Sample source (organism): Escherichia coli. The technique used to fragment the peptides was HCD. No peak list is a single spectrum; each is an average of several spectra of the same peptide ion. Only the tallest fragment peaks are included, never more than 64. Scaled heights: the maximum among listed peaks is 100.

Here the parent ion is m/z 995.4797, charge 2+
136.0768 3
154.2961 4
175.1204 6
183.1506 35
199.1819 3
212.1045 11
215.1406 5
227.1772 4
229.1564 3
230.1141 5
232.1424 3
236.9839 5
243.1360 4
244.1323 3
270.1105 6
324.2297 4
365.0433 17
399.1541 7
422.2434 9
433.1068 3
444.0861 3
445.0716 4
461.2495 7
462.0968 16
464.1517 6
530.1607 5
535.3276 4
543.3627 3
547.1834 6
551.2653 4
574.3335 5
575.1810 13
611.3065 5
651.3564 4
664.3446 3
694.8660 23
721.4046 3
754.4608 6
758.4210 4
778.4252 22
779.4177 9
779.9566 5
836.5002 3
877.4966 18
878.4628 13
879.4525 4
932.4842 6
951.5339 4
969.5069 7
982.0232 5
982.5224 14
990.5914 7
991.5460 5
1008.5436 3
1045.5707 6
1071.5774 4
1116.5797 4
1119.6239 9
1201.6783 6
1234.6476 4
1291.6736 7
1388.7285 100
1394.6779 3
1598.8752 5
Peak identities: 175.1204 = y1 | 212.1045 = int(TQ-H2O) | 215.1406 = int(IT) | 230.1141 = int(TQ) | 232.1424 = y2 | 243.1360 = int(EI) | 270.1105 = int(PGD) | 399.1541 = int(PGDE) | 461.2495 = y4 | 574.3335 = y5 | 611.3065 = int(PGDEIV) | 694.8660 = y13(2+) | 721.4046 = y6 | 778.4252 = y7 | 779.4177 = y7 M+1 | 877.4966 = y8 | 1119.6239 = y10 | 1234.6476 = y11 | 1291.6736 = y12 | 1388.7285 = y13 | 1598.8752 = y15
Best candidate: C(+57.02)CQPIPGDEIVGFITQGR
Reliability: very high
Next best: n/a
Theoretical neutral mass: 1988.9448 Da
Cleavages seen: 12 of 17